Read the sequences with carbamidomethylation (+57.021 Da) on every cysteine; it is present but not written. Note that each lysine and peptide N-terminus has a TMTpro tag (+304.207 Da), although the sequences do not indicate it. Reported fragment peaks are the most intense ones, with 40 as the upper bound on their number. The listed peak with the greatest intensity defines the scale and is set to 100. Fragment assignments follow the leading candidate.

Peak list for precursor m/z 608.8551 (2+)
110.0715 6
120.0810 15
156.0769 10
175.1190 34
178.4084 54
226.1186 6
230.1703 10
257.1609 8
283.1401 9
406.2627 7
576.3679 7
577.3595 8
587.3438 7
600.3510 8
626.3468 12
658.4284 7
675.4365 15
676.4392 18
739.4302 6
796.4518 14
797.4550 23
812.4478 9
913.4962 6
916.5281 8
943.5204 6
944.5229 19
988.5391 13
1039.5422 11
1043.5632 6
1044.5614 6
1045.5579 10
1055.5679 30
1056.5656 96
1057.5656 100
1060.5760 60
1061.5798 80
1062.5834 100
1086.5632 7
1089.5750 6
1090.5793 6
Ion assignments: 175.1190 = y1 +R; 406.2627 = b1 +T; 626.3468 = b3 +GY; 739.4302 = b4 +L; 796.4518 = b5 +G; 943.5204 = b6 +F; 257.1609 = y2-NH3; 120.0810 = F immonium
Proposed sequence: TGYLGFVR (confidence 0.90)
Mods: only the fixed ones; Chemical formula: C51[13C]7H90N12[15N]2O14; Precursor error: +1.6 ppm; Bonds covered: 6 of 7; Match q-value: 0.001; Species: Homo sapiens; Observed mass: 1215.696 Da

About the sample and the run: Sampled organism(s): Homo sapiens. The sample: strain: HCT116; material: cell lysate; extract: soluble fraction after 48-58 °C heat gradient; multiplexed treatments: water control, O-acetyl-ADP-ribose, ADP-ribose, nicotinamide, NAD, AMP (1 mM each). The peptides come from proteins digested with trypsin. Instrument: Orbitrap Fusion Lumos, HCD.